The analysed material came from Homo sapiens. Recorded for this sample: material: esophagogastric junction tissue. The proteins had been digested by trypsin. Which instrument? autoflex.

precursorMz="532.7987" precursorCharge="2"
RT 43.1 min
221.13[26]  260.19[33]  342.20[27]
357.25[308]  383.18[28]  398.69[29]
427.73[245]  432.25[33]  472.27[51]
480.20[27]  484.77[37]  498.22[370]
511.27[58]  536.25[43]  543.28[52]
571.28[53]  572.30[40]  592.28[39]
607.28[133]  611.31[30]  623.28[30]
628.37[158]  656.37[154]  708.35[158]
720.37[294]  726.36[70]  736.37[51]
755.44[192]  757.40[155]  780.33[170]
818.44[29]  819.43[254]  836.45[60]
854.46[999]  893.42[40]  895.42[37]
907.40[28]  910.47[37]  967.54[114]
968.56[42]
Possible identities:
* PLPEGVDPLK [almost certain]
Modifications: none
Formula: C49H81N11O15
Precursor mass error: -8.0 ppm
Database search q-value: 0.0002
Source protein: Supervillin (SVIL, O95425)
Organism: Homo sapiens
Neutral mass: 1063.583 Da
Residues the ladder does not order: G5-V6, L9-K10
Assigned peaks: 260.19 -> y2 | 357.25 -> y3 | 427.73 -> y8(2+) | 472.27 -> y4 | 498.22 -> internal PEGVD | 628.37 -> y6 | 708.35 -> b7 | 757.40 -> y7 | 836.45 -> y8-18 | 854.46 -> y8 | 967.54 -> y9